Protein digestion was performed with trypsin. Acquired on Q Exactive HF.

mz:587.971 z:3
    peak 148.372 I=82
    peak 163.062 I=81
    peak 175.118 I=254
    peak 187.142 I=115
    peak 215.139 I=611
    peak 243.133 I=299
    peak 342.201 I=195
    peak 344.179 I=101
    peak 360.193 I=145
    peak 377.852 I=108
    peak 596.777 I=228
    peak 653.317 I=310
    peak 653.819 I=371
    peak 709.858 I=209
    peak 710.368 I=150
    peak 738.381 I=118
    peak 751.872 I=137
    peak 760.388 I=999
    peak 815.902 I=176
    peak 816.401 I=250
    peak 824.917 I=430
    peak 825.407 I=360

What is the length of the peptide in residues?
14 amino acid residues.

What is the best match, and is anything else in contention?
IETLLNETEHHNRR
Confidence: near certain, 99%

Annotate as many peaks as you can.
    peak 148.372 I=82 none
    peak 163.062 I=81 none
    peak 175.118 I=254 y1+
    peak 187.142 I=115 none
    peak 215.139 I=611 a2+
    peak 243.133 I=299 b2+
    peak 342.201 I=195 none
    peak 344.179 I=101 b3+
    peak 360.193 I=145 y5++
    peak 377.852 I=108 none
    peak 596.777 I=228 y9++
    peak 653.317 I=310 y10++
    peak 653.819 I=371 y10++ iso1
    peak 709.858 I=209 y11++
    peak 710.368 I=150 none
    peak 738.381 I=118 none
    peak 751.872 I=137 y12-NH3++
    peak 760.388 I=999 y12++
    peak 815.902 I=176 y13-H2O++
    peak 816.401 I=250 y13-NH3++
    peak 824.917 I=430 y13++
    peak 825.407 I=360 none

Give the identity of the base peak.
The peak at m/z 760.388 is assigned to y12++, which represents the last 12 residues (TLLNETEHHNRR), charge 2+.